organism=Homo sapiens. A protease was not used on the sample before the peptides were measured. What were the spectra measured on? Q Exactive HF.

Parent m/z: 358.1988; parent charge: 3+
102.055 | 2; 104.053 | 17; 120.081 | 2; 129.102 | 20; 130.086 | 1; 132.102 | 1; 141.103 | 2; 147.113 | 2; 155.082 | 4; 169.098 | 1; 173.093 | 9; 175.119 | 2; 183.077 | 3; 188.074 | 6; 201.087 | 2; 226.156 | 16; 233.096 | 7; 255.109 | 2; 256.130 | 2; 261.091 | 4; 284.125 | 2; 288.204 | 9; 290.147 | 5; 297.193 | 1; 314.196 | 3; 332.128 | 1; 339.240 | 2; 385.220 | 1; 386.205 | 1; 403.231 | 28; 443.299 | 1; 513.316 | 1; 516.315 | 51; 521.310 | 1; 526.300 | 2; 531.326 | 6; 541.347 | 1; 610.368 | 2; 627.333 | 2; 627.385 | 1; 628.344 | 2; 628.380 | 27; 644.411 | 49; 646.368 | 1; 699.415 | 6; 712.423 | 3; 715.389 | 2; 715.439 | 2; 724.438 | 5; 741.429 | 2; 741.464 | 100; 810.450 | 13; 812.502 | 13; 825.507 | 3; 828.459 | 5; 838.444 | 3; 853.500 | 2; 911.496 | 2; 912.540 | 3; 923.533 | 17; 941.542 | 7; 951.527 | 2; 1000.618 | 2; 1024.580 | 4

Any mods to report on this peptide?
No, there is none to report.

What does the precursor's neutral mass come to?
Evaluating 3 × (m/z − 1.00728) gives 1071.575 Da.

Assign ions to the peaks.
132.102  y1 +I
288.204  y2 +R
403.231  y3 +D
516.315  y4 +I
644.411  y5 +K
741.464  y6 +P
812.502  y7 +A
941.542  y8 +E
261.091  b2 +ME
332.128  b3 +A
385.220  y3-H2O
386.205  y3-NH3
627.385  y5-NH3
314.196  y5-NH3²⁺
724.438  y6-NH3
923.533  y8-H2O
233.096  a2
141.103  int AP-CO
169.098  int AP
173.093  int EA-CO
183.077  int EA-H2O
201.087  int EA
226.156  int PK
297.193  int APK
339.240  int PKI
513.316  int KIDR
610.368  int PKIDR
102.055  E immonium
104.053  M immonium

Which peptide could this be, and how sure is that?
1. MEAPKIDRI, probability 0.99

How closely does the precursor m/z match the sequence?
That is an error of -0.1 ppm, since the calculated m/z is 358.1988.

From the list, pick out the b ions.
b2 and b3.

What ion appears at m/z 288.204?
The peak at m/z 288.204 is y2: the last 2 residues (RI), charge 1+.

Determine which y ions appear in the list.
y1, y2, y3, y4, y5, y6, y7 and y8.